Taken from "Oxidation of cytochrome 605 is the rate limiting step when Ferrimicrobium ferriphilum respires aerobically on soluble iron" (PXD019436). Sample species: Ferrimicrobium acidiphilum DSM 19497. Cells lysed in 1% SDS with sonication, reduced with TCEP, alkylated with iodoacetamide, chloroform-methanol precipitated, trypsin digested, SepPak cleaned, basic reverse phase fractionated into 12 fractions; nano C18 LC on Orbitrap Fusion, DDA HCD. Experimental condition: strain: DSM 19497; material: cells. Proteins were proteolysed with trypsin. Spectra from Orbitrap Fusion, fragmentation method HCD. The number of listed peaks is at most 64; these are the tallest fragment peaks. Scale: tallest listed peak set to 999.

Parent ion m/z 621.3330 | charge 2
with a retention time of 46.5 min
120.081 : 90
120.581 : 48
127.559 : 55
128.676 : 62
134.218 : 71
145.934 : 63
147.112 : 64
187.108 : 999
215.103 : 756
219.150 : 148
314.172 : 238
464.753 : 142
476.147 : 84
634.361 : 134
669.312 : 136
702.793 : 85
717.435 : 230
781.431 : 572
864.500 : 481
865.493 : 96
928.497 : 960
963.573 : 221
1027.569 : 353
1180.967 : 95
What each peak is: y1 +K 147.112 | y5 634.361 | y6 +F 781.431 | y7 +F 928.497 | y7(2+) 464.753 | y8 +V 1027.569 | b2 +DV 215.103 | b3 +V 314.172 | y6-CH4SO 717.435 | y7-CH4SO 864.500 | y8-CH4SO 963.573 | a2 187.108 | imm. F 120.081
Call: DVVFFM[+15.9949]NLLK
Conf.: secure, 99%
Alternative assignments: n/a
Molecular formula: C59H92N12O15S; Calculated mass: 1240.6526 Da; Matched intensity: 85%; Backbone bonds with an ion: 5 of 9; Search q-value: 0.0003; Taxon: Ferrimicrobium acidiphilum; Precursor neutral mass: 1240.651 Da